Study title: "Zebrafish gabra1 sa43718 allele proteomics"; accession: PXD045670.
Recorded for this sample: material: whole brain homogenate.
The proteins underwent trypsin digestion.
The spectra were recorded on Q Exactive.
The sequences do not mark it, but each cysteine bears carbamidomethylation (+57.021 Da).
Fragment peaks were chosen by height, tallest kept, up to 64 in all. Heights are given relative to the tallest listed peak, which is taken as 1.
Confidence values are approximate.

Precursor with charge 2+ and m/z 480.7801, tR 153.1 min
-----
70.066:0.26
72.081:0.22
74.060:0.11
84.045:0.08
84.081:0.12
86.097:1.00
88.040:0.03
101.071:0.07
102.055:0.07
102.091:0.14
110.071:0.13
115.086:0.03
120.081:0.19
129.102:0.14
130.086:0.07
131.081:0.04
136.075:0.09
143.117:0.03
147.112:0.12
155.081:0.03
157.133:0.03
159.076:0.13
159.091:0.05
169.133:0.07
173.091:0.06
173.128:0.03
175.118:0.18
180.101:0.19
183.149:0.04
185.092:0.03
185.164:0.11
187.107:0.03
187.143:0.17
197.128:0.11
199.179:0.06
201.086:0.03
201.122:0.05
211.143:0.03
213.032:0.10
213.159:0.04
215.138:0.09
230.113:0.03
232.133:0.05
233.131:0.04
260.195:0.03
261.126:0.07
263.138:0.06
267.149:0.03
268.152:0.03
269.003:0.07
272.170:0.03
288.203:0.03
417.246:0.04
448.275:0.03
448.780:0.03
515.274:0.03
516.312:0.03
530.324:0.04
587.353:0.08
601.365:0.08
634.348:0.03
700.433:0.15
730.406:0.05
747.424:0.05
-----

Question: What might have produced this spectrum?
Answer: IM(+15.99)IALLDR - very strong, 99%

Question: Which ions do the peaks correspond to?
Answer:
86.097,immonium L/I
88.040,immonium D
175.118,y1
197.128,b2-CH4SO
233.131,a2
261.126,b2
448.780,prec-CH4SO++
516.312,y4
587.353,y5
700.433,y6

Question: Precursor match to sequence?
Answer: By calculation the m/z is 480.7810, which means an error of -1.8 ppm.